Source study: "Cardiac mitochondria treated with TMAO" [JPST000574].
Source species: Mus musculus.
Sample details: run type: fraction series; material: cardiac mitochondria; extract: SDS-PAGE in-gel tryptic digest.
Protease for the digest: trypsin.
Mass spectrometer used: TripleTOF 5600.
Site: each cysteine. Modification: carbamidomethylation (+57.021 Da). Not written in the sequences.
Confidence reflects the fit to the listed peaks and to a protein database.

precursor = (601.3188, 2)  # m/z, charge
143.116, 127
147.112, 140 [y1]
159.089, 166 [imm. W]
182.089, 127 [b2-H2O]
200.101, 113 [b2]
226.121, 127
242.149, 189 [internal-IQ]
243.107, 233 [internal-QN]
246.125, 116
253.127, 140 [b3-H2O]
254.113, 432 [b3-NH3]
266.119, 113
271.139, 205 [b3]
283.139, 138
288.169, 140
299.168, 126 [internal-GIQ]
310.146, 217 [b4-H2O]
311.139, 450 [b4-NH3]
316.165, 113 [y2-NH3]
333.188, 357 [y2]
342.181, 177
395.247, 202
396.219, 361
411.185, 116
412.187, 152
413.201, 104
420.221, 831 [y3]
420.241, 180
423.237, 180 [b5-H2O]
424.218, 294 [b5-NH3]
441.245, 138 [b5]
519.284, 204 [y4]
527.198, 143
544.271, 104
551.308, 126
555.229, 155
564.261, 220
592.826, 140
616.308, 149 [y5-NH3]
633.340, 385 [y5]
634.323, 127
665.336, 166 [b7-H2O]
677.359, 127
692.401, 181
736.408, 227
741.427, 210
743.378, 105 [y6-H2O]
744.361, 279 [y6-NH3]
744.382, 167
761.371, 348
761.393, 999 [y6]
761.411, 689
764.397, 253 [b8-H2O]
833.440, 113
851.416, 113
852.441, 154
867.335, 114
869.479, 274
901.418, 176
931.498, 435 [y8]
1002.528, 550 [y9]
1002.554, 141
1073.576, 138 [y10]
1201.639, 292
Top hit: QAAGIQNVSWK, 0.99
Mass error: -1.7 ppm | Matched intensity: 56% | Cleavages seen: 9 of 10 | Precursor neutral mass: 1200.623 Da | Order not fixed by the main ion series: G4-I5